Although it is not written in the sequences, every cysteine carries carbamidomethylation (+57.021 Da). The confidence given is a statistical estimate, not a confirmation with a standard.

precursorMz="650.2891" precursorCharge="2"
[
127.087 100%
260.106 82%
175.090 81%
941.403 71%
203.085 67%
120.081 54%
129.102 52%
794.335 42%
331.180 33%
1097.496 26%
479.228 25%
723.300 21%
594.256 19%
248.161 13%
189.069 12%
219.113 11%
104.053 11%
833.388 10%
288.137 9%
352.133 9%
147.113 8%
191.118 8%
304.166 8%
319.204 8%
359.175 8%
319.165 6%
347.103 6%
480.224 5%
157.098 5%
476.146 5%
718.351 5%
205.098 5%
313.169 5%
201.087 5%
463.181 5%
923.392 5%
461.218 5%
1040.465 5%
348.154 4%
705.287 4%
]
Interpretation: AMGVFAEDCATK 0.99
PTMs: only the fixed ones
Molecular formula: C54H86N14O19S2
Calculated monoisotopic mass: 1298.5635 Da
Precursor error: +0.1 ppm
Intensity explained: 82%
Bonds covered: 9 of 11
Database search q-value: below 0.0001
Organism: Bordetella bronchiseptica
Measured neutral mass: 1298.564 Da
Order not shown by the fragments: A1-M2, C9-A10
Peaks accounted for:
y1+: 147.113
y2+: 248.161
y4+: 479.228
y5+: 594.256
y6+: 723.300
y7+: 794.335
y8+: 941.403
y9+: 1040.465
y10+: 1097.496
b2+: 203.085
b3+: 260.106
b4+: 359.175
y1-H2O+: 129.102
y4-H2O+: 461.218
y6-H2O+: 705.287
y8-H2O+: 923.392
a2+: 175.090
a4+: 331.180
internal GV: 157.098
internal MG: 189.069
internal FA-CO: 191.118
internal AE: 201.087
internal FA: 219.113
internal MGV: 288.137
internal GVF: 304.166
internal DCA: 347.103
internal FAE: 348.154
internal FAED: 463.181
internal AEDC: 476.146
imm(M): 104.053
imm(F): 120.081

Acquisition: Sample source (organism): Bordetella bronchiseptica. Conditions of this sample: material: cells; medium: Stainer-Scholte medium. Proteolysis was carried out with trypsin. The peptides were measured on Q Exactive.